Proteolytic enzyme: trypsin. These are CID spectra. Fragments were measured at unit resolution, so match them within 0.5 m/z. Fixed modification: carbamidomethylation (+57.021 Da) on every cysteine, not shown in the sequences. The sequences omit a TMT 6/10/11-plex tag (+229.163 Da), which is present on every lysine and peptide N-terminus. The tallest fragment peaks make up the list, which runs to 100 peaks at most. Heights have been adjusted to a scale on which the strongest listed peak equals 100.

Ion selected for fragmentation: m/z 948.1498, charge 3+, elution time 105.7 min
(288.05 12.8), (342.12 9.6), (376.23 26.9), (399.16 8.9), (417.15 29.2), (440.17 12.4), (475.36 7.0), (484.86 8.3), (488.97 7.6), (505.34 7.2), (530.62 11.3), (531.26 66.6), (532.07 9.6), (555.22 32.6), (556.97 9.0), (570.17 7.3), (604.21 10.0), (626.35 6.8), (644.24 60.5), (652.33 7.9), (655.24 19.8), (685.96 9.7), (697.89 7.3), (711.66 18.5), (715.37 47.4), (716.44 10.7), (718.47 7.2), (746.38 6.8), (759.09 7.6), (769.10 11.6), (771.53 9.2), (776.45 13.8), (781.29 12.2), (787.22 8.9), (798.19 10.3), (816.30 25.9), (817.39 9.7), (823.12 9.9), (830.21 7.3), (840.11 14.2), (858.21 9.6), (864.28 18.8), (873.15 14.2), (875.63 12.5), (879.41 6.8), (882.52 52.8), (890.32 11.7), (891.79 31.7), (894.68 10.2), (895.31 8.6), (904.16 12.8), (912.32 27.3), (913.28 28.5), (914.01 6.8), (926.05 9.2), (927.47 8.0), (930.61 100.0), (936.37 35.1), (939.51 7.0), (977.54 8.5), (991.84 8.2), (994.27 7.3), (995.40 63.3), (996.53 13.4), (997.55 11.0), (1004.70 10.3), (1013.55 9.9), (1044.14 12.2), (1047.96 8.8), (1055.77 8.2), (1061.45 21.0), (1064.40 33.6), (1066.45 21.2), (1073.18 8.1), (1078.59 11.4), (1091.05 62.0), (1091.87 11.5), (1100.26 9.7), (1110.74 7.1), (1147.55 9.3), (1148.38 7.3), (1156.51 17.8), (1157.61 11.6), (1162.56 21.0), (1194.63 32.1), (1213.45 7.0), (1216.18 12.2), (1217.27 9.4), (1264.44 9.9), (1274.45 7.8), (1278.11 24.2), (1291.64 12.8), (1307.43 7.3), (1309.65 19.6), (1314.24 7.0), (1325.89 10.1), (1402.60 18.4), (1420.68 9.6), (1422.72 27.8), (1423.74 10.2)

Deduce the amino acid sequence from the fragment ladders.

The neutral mass of the precursor (m/z 948.1498, 3+) is 2841.428 Da.

The y ions, taken from the C-terminus, build up from water plus a proton (19.018):
y2 288.05: +269.03 = maybe L/I + R; order not shown
y3 417.15: +129.10 = E
y4 531.26: +114.11 = N
y5 644.24: +112.98 = L/I
y6 715.37: +71.13 = A
y7 816.30: +100.93 = T
y8 930.61: +114.31 = N
y9 1061.45: +130.84 = M
y10 1162.56: +101.11 = T
y12 1420.68: +258.12 = maybe E + E
Last y ion to whole peptide (MH+): 1421.75 = an unread stretch

From a start of one proton (1.007), the b ions read from the N-terminal end:
b2 440.17: +439.16 = maybe L/I + P, after taking off the terminal +229.16; order not shown
b3 555.22: +115.05 = D
b4 652.33: +97.11 = P
b5 781.29: +128.96 = E
b6 882.52: +101.23 = T
b7 995.40: +112.88 = L/I
b8 1066.45: +71.05 = A
b9 1194.63: +128.18 = Q
b10 1309.65: +115.02 = D
b11 1422.72: +113.07 = L/I

Partial sequence: [439.16 Da]DPETLAQDL[258.12 Da]TMNTALNE[269.03 Da]. L is written for L/I.

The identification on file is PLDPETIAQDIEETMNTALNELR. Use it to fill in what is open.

439.16: (tmt)-PL, 439.300 by calculation
258.12: EE, 258.085 by calculation
269.03: LR, 269.185 by calculation
Whole peptide: calculated 2841.427 Da, measured 2841.428.

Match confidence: 98%
Peaks accounted for: 930.61 = y8, 531.26 = y4, 995.40 = b7, 1091.05 = b18-H2O²⁺, 644.24 = y5, 882.52 = b6, 715.37 = y6, 1064.40 = b17²⁺, 555.22 = b3, 1194.63 = b9, 891.79 = b14²⁺, 417.15 = y3, 1422.72 = b11, 816.30 = y7, 1278.11 = b21²⁺, 1066.45 = b8, 1162.56 = y10, 1061.45 = y9, 1309.65 = b10, 1156.51 = b19²⁺, 776.45 = b12²⁺, 996.53 = b7 M+1, 288.05 = y2, 1291.64 = y11 or b10-H2O, 440.17 = b2, 781.29 = b5, 716.44 = y6 M+1, 1423.74 = b11 M+1, 1100.26 = b18²⁺, 817.39 = y7 M+1, 1420.68 = y12, 532.07 = y4 M+1, 399.16 = y3-H2O, 977.54 = b7-H2O, 652.33 = b4, 1213.45 = b20²⁺, 626.35 = y5-H2O